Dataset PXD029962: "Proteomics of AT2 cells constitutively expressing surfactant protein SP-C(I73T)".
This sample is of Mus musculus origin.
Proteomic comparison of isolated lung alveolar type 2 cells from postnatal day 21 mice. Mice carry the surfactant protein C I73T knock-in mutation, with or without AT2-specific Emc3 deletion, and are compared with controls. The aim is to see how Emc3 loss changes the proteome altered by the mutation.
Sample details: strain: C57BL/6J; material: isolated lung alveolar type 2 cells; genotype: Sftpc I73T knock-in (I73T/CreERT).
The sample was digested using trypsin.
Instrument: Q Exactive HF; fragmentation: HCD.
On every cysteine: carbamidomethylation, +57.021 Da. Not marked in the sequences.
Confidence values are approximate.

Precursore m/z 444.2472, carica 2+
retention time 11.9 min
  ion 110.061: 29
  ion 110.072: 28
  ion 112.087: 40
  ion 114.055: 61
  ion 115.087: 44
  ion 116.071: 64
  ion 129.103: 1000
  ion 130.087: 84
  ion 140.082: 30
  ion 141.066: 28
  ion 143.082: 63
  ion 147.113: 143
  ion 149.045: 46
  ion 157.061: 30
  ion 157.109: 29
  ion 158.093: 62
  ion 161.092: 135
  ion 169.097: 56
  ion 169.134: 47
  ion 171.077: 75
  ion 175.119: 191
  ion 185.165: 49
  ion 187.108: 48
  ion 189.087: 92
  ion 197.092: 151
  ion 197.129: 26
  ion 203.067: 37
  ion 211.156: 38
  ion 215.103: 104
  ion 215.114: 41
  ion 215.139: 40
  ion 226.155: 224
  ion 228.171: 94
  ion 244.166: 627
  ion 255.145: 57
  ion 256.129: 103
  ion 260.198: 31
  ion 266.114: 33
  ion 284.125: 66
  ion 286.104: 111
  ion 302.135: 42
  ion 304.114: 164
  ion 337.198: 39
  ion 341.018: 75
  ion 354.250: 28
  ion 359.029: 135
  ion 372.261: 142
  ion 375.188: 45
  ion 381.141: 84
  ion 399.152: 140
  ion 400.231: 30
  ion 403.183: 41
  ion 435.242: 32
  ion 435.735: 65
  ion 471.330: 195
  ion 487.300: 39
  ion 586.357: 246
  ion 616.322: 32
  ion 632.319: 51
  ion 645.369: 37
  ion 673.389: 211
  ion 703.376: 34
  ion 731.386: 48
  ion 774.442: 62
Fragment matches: 147.113 (y1 +K); 244.166 (y2 +P); 372.261 (y3 +K); 471.330 (y4 +V); 586.357 (y5 +D); 673.389 (y6 +S); 337.198 (y6^2); 774.442 (y7 +T); 114.055 (b1 +(ac)-A); 215.103 (b2 +T); 302.135 (b3 +S); 129.103 (y1-18); 130.087 (y1-17); 226.155 (y2-18); 354.250 (y3-18); 197.092 (b2-18); 284.125 (b3-18); 399.152 (b4-18); 187.108 (a2); 435.242 (parent-18^2); 435.735 (parent-17^2); 286.104 (TSD-18 internal); 304.114 (TSD internal); 403.183 (TSDV internal)
Peptide call: (ac)-ATSDVKPK (0.99)
Modifications: acetylation on the N-terminus
Formula: C38H66N10O14
Theoretical neutral mass: 886.4760 Da
Explained intensity: 64%
Bonds covered: 7 of 7
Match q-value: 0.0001
Taxon: Mus musculus
Observed mass: 886.480 Da